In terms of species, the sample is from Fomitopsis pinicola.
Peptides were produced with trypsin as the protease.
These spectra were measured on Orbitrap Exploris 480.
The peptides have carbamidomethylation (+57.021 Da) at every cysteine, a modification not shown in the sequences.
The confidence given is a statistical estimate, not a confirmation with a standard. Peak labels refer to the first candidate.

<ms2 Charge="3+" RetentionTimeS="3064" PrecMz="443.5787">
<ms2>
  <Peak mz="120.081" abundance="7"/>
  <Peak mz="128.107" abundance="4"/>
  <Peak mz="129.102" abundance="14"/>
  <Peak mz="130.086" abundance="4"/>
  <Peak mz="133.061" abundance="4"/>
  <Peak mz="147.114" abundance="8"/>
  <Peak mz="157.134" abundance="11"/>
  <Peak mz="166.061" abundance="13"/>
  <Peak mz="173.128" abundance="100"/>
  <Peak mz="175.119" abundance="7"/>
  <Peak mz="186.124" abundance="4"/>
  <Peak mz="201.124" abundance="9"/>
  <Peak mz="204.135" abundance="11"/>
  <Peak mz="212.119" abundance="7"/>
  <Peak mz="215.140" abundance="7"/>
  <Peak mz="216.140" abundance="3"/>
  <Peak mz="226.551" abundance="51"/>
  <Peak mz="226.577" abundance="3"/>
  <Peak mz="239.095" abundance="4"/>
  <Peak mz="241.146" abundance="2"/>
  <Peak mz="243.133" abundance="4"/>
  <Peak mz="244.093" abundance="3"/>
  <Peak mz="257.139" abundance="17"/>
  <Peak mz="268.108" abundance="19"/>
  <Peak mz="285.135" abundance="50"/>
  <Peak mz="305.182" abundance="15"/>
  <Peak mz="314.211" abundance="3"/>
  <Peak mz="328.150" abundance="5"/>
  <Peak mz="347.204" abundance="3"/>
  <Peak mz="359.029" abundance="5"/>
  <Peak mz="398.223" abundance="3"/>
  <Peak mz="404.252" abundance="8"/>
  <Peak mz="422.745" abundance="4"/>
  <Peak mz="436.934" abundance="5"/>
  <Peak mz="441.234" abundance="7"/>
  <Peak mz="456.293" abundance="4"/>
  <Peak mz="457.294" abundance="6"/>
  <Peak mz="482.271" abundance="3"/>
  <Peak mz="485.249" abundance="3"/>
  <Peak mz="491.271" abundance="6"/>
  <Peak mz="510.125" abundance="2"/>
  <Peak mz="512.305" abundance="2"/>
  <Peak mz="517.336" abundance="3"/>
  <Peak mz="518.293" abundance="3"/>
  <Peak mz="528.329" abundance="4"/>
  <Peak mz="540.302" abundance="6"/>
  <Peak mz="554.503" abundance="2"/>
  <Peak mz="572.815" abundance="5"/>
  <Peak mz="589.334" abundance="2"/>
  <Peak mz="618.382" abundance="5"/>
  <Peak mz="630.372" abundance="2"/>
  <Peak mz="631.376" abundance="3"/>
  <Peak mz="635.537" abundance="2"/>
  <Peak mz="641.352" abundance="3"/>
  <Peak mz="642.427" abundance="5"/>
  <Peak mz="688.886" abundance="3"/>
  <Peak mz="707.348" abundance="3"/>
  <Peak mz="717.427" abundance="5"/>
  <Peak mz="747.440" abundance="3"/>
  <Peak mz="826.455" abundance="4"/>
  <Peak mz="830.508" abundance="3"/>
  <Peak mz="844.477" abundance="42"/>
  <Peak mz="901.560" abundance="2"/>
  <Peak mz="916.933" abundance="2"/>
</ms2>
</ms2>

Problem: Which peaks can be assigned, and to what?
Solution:
| m/z | ion |
|---|---|
| 147.114 | y1 +K |
| 204.135 | y2 +G |
| 305.182 | y3 +T |
| 404.252 | y4 +V |
| 517.336 | y5 +L |
| 618.382 | y6 +T |
| 844.477 | y8 +PE |
| 422.745 | y8^2 |
| 491.271 | y9^2 +H |
| 201.124 | b2 +SL |
| 485.249 | b4 +FH |
| 243.133 | b4^2 |
| 129.102 | y1-H2O |
| 130.086 | y1-NH3 |
| 186.124 | y2-H2O |
| 826.455 | y8-H2O |
| 482.271 | y9-H2O^2 |
| 173.128 | a2 |
| 215.140 | int TL |
| 257.139 | int FH-CO |
| 285.135 | int FH |
| 328.150 | int PET |
| 398.223 | int LFH |
| 441.234 | int PETL |
| 540.302 | int PETLV |
| 641.352 | int PETLVT |
| 120.081 | Imm-F |

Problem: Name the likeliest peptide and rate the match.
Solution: SLFHPETLVTGK - 0.99

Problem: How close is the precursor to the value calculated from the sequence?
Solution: Calculation gives m/z 443.5785, hence an error of +0.5 ppm.

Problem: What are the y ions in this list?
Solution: y1, y2, y3, y4, y5, y6, y8 and y9.

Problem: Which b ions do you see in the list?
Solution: b2 and b4.